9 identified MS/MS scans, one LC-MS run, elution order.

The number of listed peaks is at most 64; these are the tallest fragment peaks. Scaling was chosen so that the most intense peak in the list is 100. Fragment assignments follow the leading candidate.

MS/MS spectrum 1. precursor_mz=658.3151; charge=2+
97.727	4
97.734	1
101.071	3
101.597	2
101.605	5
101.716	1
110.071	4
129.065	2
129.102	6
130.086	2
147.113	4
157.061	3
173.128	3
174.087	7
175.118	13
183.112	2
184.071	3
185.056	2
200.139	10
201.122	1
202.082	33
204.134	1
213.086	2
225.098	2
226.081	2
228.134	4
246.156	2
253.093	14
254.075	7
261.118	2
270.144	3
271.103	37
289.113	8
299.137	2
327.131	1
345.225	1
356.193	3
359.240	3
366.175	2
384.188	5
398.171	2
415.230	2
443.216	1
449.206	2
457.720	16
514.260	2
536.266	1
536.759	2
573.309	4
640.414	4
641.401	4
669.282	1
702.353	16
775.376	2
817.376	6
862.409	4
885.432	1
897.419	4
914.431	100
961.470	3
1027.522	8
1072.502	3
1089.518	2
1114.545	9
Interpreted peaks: 175.118 -> y1 +R; 246.156 -> y2 +A; 345.225 -> y3 +V; 573.309 -> y5 +NN; 702.353 -> y6 +E; 817.376 -> y7 +D; 914.431 -> y8 +P; 457.720 -> y8(2+); 1027.522 -> y9 +L; 514.260 -> y9(2+); 1114.545 -> y10 +S; 202.082 -> b2 +NS; 289.113 -> b3 +S; 449.206 -> y8-17(2+); 184.071 -> b2-18; 185.056 -> b2-17; 271.103 -> b3-18; 384.188 -> b4-18; 174.087 -> a2; 261.118 -> a3; 173.128 -> internal SL-28; 183.112 -> internal SL-18; 201.122 -> internal SL; 213.086 -> internal PD; 669.282 -> internal PDENNV
Assignment: NSSLPDENNVAR
Match probability: 99%
Other contenders: n/a
Bond coverage: 9 of 11
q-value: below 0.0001
Likely co-fragmented peptide: NIQVSHQEFSK, 2+, precursor 658.83. Ions: 147.113 -> y1; 228.134 -> b2; 356.193 -> b3; 775.376 -> y6; 862.409 -> y7; 961.470 -> y8

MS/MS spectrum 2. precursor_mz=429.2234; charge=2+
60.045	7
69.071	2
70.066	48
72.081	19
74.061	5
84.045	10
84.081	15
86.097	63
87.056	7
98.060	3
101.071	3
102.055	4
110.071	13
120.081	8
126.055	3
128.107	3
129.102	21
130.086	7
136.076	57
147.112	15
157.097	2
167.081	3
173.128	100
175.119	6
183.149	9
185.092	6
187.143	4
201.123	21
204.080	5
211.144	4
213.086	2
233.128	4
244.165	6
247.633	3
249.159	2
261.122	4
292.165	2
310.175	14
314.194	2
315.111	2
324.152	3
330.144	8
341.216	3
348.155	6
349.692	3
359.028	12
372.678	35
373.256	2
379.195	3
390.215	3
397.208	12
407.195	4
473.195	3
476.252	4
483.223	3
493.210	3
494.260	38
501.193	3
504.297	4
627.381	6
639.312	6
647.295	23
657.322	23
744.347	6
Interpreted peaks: 147.112 -> y1 +K; 310.175 -> y2 +Y; 397.208 -> y3 +S; 494.260 -> y4 +P; 247.633 -> y4(2+); 657.322 -> y5 +Y; 201.123 -> b2 +SL; 129.102 -> y1-18; 130.086 -> y1-17; 292.165 -> y2-18; 379.195 -> y3-18; 476.252 -> y4-18; 639.312 -> y5-18; 60.045 -> a1; 173.128 -> a2; 157.097 -> internal PS-28; 167.081 -> internal PS-18; 185.092 -> internal PS; 233.128 -> internal YP-28; 261.122 -> internal YP; 330.144 -> internal YPS-18; 348.155 -> internal YPS; 70.066 -> imm(P); 84.081 -> imm(K-17); 86.097 -> imm(L/I); 136.076 -> imm(Y)
Assignment: SLYPSYK
Match probability: 99%
Other contenders: n/a
Bond coverage: 5 of 6
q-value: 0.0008

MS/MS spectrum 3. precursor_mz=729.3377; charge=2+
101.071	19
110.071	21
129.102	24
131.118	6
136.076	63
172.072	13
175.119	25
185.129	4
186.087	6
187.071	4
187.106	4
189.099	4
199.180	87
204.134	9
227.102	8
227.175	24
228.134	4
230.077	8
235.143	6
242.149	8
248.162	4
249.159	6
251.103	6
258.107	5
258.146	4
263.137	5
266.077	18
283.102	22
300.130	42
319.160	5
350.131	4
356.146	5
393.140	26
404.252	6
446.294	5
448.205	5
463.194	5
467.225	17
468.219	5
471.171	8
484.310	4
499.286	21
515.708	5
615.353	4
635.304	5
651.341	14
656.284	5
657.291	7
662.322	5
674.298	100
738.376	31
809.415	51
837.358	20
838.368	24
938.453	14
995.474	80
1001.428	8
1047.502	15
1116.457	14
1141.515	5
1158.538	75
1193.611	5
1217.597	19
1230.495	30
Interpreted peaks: 175.119 -> y1 +R; 467.225 -> y3 +YE; 651.341 -> y5 +AL; 738.376 -> y6 +S; 809.415 -> y7 +A; 938.453 -> y8 +E; 995.474 -> y9 +G; 1158.538 -> y10 +Y; 172.072 -> b2 +NG; 300.130 -> b3 +Q; 463.194 -> b4 +Y; 1141.515 -> y10-17; 283.102 -> b3-17; 185.129 -> internal AL; 186.087 -> internal GQ; 187.071 -> internal GE; 258.107 -> internal GEA; 350.131 -> internal YGE; 101.071 -> imm(Q); 136.076 -> imm(Y)
Assignment: NGQYGEASALYER
Match probability: 99%
Other contenders: n/a
Bond coverage: 9 of 12
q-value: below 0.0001
Likely co-fragmented peptide: IINDYYPEEDGK, 2+, precursor 728.34. Ions: 204.134 -> y2; 227.175 -> b2; 319.160 -> y3; 448.205 -> y4; 674.298 -> y6; 837.358 -> y7

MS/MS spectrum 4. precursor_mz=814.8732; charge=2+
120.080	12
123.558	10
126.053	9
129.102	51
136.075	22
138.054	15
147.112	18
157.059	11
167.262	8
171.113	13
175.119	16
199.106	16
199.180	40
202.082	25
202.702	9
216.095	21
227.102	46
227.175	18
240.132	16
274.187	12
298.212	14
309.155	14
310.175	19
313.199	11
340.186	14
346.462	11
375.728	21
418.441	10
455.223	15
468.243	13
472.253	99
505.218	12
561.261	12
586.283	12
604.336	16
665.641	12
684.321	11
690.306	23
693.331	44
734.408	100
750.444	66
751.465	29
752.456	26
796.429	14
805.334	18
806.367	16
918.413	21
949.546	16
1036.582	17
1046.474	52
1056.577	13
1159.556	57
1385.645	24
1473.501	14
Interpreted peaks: 175.119 -> y1 +R; 561.261 -> y4 +EQE; 690.306 -> y5 +E; 805.334 -> y6 +D; 918.413 -> y7 +L; 1046.474 -> y8 +Q; 1159.556 -> y9 +L; 1385.645 -> y11 +PE; 693.331 -> y11(2+); 684.321 -> y11-18(2+); 216.095 -> a2; 806.367 -> precursor-17(2+); 340.186 -> internal PEL; 468.243 -> internal PELQ
Assignment: NEPELQLDEEQER
Match probability: 99%
Other contenders: n/a
Bond coverage: 8 of 12
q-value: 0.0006

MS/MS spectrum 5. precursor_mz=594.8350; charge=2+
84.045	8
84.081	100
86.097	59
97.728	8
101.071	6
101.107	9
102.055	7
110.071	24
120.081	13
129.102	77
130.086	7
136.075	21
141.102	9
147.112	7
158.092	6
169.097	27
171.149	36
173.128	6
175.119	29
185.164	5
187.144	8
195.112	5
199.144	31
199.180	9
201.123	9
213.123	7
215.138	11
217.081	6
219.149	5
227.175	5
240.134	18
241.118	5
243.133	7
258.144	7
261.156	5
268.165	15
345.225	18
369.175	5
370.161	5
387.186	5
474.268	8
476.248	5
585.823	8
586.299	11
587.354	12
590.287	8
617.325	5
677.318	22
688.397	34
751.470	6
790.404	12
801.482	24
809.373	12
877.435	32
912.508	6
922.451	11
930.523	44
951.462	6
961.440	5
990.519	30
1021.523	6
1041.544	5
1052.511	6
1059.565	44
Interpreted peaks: 175.119 -> y1 +R; 590.287 -> y5; 677.318 -> y6 +S; 790.404 -> y7 +L; 877.435 -> y8 +S; 990.519 -> y9 +L; 199.144 -> b2 +VV; 158.092 -> y1-17; 171.149 -> a2; 585.823 -> precursor-18(2+); 84.045 -> imm(Q-17); 86.097 -> imm(L/I); 101.071 -> imm(Q)
Assignment: VVLSLSTQADR
Match probability: 95%
Other contenders: n/a
Bond coverage: 6 of 10
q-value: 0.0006
Likely co-fragmented peptide: KEELTLEGIR, 2+, precursor 594.34. Ions: 258.144 -> b2; 345.225 -> y3; 387.186 -> b3; 474.268 -> y4; 587.354 -> y5; 688.397 -> y6; 801.482 -> y7; 930.523 -> y8; 1059.565 -> y9

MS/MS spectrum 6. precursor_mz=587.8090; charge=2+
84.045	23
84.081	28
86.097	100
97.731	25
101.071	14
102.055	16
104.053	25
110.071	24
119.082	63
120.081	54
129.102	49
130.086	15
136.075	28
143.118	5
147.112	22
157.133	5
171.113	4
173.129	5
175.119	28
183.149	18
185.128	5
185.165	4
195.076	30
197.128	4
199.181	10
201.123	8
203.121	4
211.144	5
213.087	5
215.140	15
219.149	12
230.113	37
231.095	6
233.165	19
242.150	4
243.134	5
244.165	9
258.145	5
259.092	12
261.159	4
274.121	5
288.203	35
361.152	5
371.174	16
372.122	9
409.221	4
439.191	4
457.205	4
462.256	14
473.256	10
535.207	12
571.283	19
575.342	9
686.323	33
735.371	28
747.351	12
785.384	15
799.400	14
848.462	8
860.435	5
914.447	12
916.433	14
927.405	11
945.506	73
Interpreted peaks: 147.112 -> y1 +K; 462.256 -> y4 +SLD; 575.342 -> y5 +L; 735.371 -> y6 +C(cam); 848.462 -> y7 +I; 945.506 -> y8 +P; 473.256 -> y8(2+); 230.113 -> b2 +TQ; 129.102 -> y1-18; 130.086 -> y1-17; 213.087 -> b2-17; 361.152 -> internal C(cam)LS; 371.174 -> internal PIC(cam); 84.045 -> imm(Q-17); 84.081 -> imm(K-17); 86.097 -> imm(L/I); 101.071 -> imm(Q)
Assignment: TQPIC(cam)LSLDK
Match probability: 99%
Other contenders: n/a
Bond coverage: 6 of 9
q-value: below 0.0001

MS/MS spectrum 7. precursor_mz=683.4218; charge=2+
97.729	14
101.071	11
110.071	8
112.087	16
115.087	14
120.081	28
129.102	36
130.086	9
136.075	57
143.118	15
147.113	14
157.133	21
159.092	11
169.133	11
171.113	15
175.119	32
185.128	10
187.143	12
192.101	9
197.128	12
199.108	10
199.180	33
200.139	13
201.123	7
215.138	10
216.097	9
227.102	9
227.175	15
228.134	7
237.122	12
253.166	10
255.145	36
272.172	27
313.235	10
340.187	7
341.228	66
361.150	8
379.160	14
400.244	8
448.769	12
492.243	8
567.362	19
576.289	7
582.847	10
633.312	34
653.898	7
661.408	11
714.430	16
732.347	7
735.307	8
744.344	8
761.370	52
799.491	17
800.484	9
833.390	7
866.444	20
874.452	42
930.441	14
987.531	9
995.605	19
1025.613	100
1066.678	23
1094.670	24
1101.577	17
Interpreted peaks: 175.119 -> y1 +R; 272.172 -> y2 +P; 567.362 -> y5 +PVV; 714.430 -> y6 +F; 1025.613 -> y9 +PTI; 185.128 -> b2 +AL; 341.228 -> b3 +R; 400.244 -> b7(2+); 448.769 -> b8(2+) +P; 995.605 -> b9 +V; 1094.670 -> b10 +V; 255.145 -> y2-17; 582.847 -> y10-17(2+); 157.133 -> a2; 313.235 -> a3; 1066.678 -> a10; 112.087 -> imm(R-17); 120.081 -> imm(F)
Assignment: ALRPTIFPVVPR
Match probability: 99%
Other contenders: n/a
Bond coverage: 8 of 11
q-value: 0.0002

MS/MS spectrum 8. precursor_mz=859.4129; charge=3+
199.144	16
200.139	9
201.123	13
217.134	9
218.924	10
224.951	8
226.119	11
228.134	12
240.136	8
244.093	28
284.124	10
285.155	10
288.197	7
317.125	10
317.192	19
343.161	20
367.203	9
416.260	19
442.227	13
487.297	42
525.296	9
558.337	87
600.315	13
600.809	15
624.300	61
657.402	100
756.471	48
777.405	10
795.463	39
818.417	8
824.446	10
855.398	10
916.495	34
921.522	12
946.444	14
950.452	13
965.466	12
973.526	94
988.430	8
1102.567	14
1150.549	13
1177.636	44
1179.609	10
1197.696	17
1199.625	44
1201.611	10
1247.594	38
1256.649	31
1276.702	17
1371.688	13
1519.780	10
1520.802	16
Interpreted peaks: 317.192 -> y3 +AAR; 416.260 -> y4 +V; 487.297 -> y5 +A; 558.337 -> y6 +A; 657.402 -> y7 +V; 756.471 -> y8 +V; 916.495 -> y9 +C(cam); 973.526 -> y10 +G; 1102.567 -> y11 +E; 1199.625 -> y12 +P; 600.315 -> y12(2+); 1256.649 -> y13 +G; 988.430 -> b11-18; 199.144 -> internal VV; 201.123 -> internal SL; 284.124 -> internal GPE; 317.125 -> internal GC(cam)V
Assignment: GAASSTDSLDTLSNGPEGC(cam)VVAAVAAR
Match probability: 90%
Other contenders: n/a
Bond coverage: 11 of 26
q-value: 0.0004

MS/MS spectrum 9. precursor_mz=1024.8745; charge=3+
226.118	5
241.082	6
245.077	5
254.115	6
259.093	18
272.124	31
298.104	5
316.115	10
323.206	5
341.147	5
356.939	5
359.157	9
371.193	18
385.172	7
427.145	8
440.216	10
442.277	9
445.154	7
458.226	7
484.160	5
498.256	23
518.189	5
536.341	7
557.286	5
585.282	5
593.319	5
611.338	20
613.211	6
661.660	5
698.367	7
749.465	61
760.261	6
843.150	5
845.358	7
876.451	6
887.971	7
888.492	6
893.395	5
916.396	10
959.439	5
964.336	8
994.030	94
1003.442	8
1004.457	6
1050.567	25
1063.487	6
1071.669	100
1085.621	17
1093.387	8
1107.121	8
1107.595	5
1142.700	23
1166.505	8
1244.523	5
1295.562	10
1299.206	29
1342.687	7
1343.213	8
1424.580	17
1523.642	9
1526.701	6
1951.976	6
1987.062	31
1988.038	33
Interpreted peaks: 442.277 -> y4; 749.465 -> y7 +PPL; 1071.669 -> y10 +PPK; 536.341 -> y10(2+); 1142.700 -> y11 +A; 887.971 -> y17(2+); 1987.062 -> y19 +PD; 994.030 -> y19(2+); 1050.567 -> y20(2+) +L; 1107.121 -> y21(2+) +L; 1299.206 -> y25(2+); 1342.687 -> y26(2+) +S; 272.124 -> b3-18; 371.193 -> b4-18; 458.226 -> b5-18; 241.082 -> internal EE-18; 259.093 -> internal EE; 323.206 -> internal PPK; 385.172 -> internal PSAE; 498.256 -> internal PSAEL; 611.338 -> internal PSAELL
Assignment: TTSVSPSAELLPDSTSEEVAPPKPPLPGIR
Match probability: 90%
Other contenders: n/a
Bond coverage: 10 of 29
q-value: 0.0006

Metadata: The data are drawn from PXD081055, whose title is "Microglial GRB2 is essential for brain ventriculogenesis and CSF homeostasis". Organism: Mus musculus. The sample: material: whole brain; genotype: microglia-specific Grb2 knockout (Cx3cr1-Cre Grb2 fl/fl); health: hydrocephalus. The digest was prepared with trypsin. Fragmentation by HCD; spectra measured on Q Exactive Plus.